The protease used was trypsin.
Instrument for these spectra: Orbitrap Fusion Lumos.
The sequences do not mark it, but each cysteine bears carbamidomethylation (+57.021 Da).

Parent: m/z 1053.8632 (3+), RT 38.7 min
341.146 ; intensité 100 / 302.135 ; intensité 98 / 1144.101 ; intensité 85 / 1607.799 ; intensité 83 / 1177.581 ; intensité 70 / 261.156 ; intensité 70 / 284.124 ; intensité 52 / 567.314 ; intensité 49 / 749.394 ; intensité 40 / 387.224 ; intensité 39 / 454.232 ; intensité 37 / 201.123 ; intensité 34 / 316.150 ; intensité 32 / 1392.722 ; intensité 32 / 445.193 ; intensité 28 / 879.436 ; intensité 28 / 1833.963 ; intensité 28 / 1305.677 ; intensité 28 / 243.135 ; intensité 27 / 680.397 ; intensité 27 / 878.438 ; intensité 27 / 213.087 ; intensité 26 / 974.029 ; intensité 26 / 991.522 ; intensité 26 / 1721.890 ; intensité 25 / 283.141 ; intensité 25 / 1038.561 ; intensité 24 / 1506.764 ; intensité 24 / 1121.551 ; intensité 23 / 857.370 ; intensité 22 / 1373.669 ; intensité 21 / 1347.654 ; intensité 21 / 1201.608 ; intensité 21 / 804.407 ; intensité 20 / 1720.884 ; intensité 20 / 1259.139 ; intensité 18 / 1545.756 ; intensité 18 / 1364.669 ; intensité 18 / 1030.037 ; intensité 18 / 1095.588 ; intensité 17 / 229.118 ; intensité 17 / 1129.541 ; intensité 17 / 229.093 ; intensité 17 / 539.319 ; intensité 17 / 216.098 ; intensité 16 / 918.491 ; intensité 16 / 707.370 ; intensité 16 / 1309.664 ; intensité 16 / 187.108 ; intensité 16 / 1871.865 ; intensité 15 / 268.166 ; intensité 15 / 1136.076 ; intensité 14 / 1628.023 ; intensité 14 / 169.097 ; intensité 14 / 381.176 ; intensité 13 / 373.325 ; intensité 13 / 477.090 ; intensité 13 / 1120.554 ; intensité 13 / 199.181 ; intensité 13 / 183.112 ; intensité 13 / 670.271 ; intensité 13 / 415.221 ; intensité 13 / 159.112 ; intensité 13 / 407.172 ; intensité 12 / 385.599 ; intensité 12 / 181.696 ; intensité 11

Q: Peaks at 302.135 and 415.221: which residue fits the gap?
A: Peak-to-peak difference 113.086; matches leucine or isoleucine (L/I), residue mass 113.084.

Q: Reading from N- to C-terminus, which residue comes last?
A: Lysine, i.e. K.

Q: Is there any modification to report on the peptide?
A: Modifications to report: none.

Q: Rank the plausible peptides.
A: VSDLETNNPDQILITNSKGELEFNNINK (firm, 99%)

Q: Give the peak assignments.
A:
  261.16 y2
  749.39 y6
  878.44 y7
  991.52 y8
  1120.55 y9
  1177.58 y10
  1305.68 y11
  1392.72 y12
  1506.76 y13
  1607.80 y14
  804.41 y14 2+
  1720.88 y15
  1833.96 y16
  974.03 y17 2+
  1095.59 y19 2+
  1144.10 y20 2+
  187.11 b2
  302.14 b3
  415.22 b4
  1364.67 y24-NH3 2+
  169.10 b2-H2O
  284.12 b3-H2O
  159.11 a2
  387.22 a4
  201.12 int(DL-CO)
  213.09 int(PD)
  216.10 int(TN)
  229.09 int(NN)
  229.12 int(DL)
  243.14 int(LE)
  316.15 int(SDL)
  341.15 int(PDQ)
  445.19 int(SDLE)
  454.23 int(PDQI)
  567.31 int(PDQIL)
  680.40 int(PDQILI)
  879.44 y7 13C
  1721.89 y15 13C

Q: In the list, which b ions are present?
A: b2, b3 and b4.

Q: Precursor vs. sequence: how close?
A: Error -1.7 ppm vs. calculated m/z 1053.8650.

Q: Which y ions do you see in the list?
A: y2, y6, y7, y8, y9, y10, y11, y12, y13, y14, y15, y16, y17, y19 and y20.